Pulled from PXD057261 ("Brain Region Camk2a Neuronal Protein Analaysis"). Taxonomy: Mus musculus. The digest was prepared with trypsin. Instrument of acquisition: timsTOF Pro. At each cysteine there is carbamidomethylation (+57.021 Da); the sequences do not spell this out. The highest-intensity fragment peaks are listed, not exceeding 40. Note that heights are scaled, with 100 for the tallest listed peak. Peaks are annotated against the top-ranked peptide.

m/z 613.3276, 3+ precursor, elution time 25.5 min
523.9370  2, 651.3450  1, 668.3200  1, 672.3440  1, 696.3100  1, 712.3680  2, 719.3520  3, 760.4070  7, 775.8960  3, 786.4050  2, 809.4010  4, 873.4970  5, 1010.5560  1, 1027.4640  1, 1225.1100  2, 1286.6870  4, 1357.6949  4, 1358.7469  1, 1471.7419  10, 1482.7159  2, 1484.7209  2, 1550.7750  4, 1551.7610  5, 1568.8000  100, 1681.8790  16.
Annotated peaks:
760.4070,y6
873.4970,y7 +I
1010.5560,y8 +H
1357.6949,y11 +AFE
1471.7419,y12 +N
1568.8000,y13 +P
1681.8790,y14 +I
1550.7750,y13-H2O
1551.7610,y13-NH3
775.8960,y13-H2O++
696.3100,internal PNAFEH
Candidate peptides:
1. GVIPNAFEHIFTHISR (confidence 99%)
Monoisotopic mass: 1836.9635 Da; Mass error: -1.4 ppm; Matched intensity: 85%; Bonds covered: 7 of 15; Protein: Kinesin-like protein KIF3C (Kif3c, O35066); Protein's organism: Mus musculus; Precursor neutral mass: 1836.961 Da; Residues the ladder does not order: G1-V2, A6-E8, F11-R16